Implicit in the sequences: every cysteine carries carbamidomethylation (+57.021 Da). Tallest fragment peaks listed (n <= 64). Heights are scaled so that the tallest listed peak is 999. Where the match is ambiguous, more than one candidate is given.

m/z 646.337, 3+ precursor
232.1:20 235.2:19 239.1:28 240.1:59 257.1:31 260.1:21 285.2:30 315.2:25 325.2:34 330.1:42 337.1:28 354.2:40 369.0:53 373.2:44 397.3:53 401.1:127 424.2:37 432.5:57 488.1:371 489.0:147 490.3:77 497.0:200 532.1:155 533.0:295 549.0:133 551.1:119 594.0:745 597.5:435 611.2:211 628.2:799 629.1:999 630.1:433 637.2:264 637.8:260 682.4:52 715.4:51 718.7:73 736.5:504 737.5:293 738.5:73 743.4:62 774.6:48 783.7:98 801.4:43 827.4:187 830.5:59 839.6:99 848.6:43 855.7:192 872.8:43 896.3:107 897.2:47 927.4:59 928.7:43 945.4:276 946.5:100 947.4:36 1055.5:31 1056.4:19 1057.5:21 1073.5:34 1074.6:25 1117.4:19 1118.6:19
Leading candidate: [Formyl]-SQKEEISDQKPIEHIK
P(correct): 75%
Lower-ranked matches: S[Formyl]QKEEISDQKPIEHIK (prob. 10%)
Too few site-determining ions to place the modification firmly.
From protein: SWI/SNF complex subunit SWI3 (SWI3, P32591); Position in protein: 639-654; Organism: Saccharomyces cerevisiae
Assigned peaks (first sequence): y2 = 260.1; y3 = 397.3; y6 = 736.5; y8 2+ = 497.0; y13 2+ = 783.7; b6 = 743.4; b8 = 945.4; b9 = 1073.5; b14 2+ = 839.6; b15 2+ = 896.3; y8-H2O 2+ = 488.1; b3-H2O = 354.2; b8-H2O = 927.4; b9-H2O = 1055.5; y10 2+ or b15 3+ = 597.5; y6 isotope = 737.5; b8 isotope = 946.5; b9 isotope = 1074.6

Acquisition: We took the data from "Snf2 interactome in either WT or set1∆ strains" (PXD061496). The sample originates from Saccharomyces cerevisiae. The sample: material: Snf2-GFP affinity purification; extract: GFP nanobody pull-down, in-gel trypsin digest. Digest: trypsin. Instrument used: Orbitrap Fusion. Fragment m/z values are accurate only to about 0.5.